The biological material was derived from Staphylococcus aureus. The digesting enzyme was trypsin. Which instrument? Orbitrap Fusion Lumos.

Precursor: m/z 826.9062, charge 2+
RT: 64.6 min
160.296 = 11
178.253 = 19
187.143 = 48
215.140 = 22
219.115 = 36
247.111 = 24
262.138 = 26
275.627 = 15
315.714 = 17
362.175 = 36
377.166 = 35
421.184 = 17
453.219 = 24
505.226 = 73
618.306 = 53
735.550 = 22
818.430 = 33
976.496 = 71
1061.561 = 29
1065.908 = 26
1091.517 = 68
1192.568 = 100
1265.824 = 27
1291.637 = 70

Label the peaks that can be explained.
y12 (1192.568), y5 (505.226), y10 (976.496), y13 (1291.637), y11 (1091.517), y6 (618.306), a2 (187.143), b3 (362.175), internal M[+15.9949]V-CO (219.115), y3 (377.166), y8 (818.430), y2 (262.138), internal M[+15.9949]V (247.111), b2 (215.140)

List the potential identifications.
{"TLM[+15.9949]VTDGTSLLGADDK": "high, 99%"}

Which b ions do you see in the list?
b2 and b3.

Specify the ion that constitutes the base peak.
Assignment for m/z 1192.568: y12, i.e. the last 12 residues (TDGTSLLGADDK), charge 1+.

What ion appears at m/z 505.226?
m/z 505.226 corresponds to y5, i.e. the last 5 residues (GADDK), charge 1+.